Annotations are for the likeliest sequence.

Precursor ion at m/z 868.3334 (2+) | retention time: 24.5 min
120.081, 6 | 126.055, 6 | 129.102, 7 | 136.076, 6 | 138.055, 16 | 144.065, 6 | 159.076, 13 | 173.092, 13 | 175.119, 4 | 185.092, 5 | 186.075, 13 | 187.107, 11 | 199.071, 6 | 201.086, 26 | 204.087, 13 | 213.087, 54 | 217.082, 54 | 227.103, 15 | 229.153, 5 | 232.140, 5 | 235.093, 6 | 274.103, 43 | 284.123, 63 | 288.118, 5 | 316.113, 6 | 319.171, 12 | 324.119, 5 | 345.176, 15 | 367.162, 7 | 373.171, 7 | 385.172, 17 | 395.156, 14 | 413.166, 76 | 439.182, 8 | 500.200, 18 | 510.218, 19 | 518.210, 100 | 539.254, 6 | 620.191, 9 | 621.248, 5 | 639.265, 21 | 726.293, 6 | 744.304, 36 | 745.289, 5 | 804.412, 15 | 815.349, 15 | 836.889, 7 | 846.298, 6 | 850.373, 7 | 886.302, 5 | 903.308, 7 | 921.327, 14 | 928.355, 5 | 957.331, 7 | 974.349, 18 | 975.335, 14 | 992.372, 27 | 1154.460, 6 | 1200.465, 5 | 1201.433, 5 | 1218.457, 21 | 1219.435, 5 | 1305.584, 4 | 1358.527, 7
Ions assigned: 159.08 b2, 173.09 internal AE-CO, 185.09 internal PD-CO, 201.09 internal AE, 213.09 internal PD, 217.08 y2-H2O, 227.10 internal PE, 235.09 y2, 274.10 b3, 284.12 internal PDA, 288.12 y3-H2O, 316.11 internal DAE, 345.18 a4, 373.17 b4, 413.17 internal EPDA, 439.18 internal PEPD, 500.20 y5-H2O, 510.22 internal PEPDA, 518.21 y5, 639.27 internal PEPDAE, 726.29 y7-H2O, 744.30 y7, 815.35 y8, 903.31 b9-H2O, 921.33 b9, 974.35 b10-H2O, 975.34 b10-NH3, 992.37 b10, 1154.46 b12-CH4SO, 1201.43 b12-NH3, 1218.46 b12
Leading candidate: SADVGDNDM[+15.9949]APEPDAES, 0.90
Chemical formula: C67H102N18O34S
Monoisotopic mass: 1734.6527 Da
Error: -0.2 ppm
Intensity explained: 74%
Bonds covered: 7 of 16
Precursor neutral mass: 1734.652 Da

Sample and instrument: Proteolysis was carried out with trypsin. Fragmentation: HCD.